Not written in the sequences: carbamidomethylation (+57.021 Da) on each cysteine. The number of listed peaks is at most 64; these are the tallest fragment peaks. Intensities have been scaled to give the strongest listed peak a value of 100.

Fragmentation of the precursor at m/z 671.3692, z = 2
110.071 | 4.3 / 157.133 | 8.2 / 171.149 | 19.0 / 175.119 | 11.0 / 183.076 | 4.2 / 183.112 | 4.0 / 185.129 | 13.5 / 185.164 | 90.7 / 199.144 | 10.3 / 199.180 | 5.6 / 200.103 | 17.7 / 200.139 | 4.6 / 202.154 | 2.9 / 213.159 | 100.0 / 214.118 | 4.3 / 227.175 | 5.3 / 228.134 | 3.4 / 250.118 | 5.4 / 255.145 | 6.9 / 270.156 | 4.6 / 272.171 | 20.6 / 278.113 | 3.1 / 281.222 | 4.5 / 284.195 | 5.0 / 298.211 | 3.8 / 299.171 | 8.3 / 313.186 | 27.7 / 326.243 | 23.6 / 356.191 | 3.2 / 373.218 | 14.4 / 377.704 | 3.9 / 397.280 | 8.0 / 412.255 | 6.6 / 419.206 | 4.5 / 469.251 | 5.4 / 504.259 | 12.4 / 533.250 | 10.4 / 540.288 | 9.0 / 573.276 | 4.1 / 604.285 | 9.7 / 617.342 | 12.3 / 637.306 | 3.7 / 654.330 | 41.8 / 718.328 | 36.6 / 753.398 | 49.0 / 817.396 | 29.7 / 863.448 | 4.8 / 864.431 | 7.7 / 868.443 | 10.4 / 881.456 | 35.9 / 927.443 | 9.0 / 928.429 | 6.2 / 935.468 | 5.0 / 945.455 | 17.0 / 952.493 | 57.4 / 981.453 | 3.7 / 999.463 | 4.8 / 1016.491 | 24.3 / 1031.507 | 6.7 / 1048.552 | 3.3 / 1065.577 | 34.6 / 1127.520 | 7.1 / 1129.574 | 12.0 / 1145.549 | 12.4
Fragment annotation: 213.159 is b2, 185.164 is a2, 952.493 is y9-CH4SO, 753.398 is y7-CH4SO, 654.330 is y6-CH4SO, 718.328 is y6, 881.456 is y8-CH4SO, 1065.577 is y10-CH4SO, 817.396 is y7, 313.186 is internal IAQ, 1016.491 is y9, 326.243 is b3, 272.171 is y2, 200.103 is internal AQ, 945.455 is y8, 185.129 is internal IA, 1129.574 is y10, 175.119 is y1, 533.250 is y4, 604.285 is y5, 540.288 is y5-CH4SO, 299.171 is internal AQV, 157.133 is internal IA-CO, 397.280 is b4, 255.145 is y2-NH3, 412.255 is internal IAQV, 928.429 is y8-NH3, 199.180 is internal II-CO, 469.251 is y4-CH4SO, 227.175 is internal II, 999.463 is y9-NH3, 200.139 is internal QV-CO, 419.206 is y3, 214.118 is internal VN, 298.211 is internal IIA, 228.134 is internal QV
Top hit: VIIAQVNANM(+15.99)PR (confident)
Monoisotopic mass: 1340.7235 Da
Matched intensity: 80%
Precursor neutral mass: 1340.724 Da

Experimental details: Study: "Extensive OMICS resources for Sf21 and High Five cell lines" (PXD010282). Organisms in this study: Spodoptera frugiperda and Trichoplusia ni. Sample conditions: strain: Sf21; material: cells; extract: tryptic peptides, high pH reversed-phase prefractionated; method: MaxQuant Andromeda peak list, HCD FTMS. Cleavage enzyme: trypsin. Fragment peaks have been charge-reduced to 1+ wherever their charge could be determined.